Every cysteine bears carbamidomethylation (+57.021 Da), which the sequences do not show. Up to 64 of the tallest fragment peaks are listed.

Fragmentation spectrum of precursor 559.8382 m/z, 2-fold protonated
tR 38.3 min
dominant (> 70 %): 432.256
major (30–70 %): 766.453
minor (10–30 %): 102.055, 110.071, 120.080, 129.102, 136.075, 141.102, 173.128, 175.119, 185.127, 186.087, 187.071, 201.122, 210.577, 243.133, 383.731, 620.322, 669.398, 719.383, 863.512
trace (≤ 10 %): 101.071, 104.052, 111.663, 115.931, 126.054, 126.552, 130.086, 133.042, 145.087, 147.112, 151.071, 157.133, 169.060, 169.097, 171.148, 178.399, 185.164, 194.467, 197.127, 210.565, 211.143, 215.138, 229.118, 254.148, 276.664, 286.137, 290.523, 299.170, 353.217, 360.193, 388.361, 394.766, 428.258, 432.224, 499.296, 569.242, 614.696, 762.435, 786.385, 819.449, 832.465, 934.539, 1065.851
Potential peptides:
1. IAAPPGLAGPVR, probability 0.99
Formula: C51H87N15O13; Monoisotopic mass: 1117.6608 Da; Precursor error: +1.0 ppm; Explained intensity: 41%; Bonds covered: 7 of 11; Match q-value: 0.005; Source protein: Small nuclear ribonucleoprotein-associated protein (LOC116299554, A0A6P8I669); Residues: 122-133; Observed mass: 1117.662 Da
Fragment matches: 432.256 -> y9^2+, 766.453 -> y8, 185.127 -> b2, 863.512 -> y9, 383.731 -> y8^2+, 669.398 -> y7, 175.119 -> y1, 157.133 -> a2, 299.170 -> int. GLAG, 428.258 -> y4, 499.296 -> y5, 934.539 -> y10, 254.148 -> int. GPV, 353.217 -> b4

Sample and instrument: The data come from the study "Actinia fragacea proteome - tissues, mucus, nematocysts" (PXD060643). The biological source of the sample is Actinia fragacea. The sample: extract: SDT buffer protein extract, trypsin digest. Proteins were proteolysed with trypsin. Acquisition details: instrument Q Exactive HF, fragmentation HCD.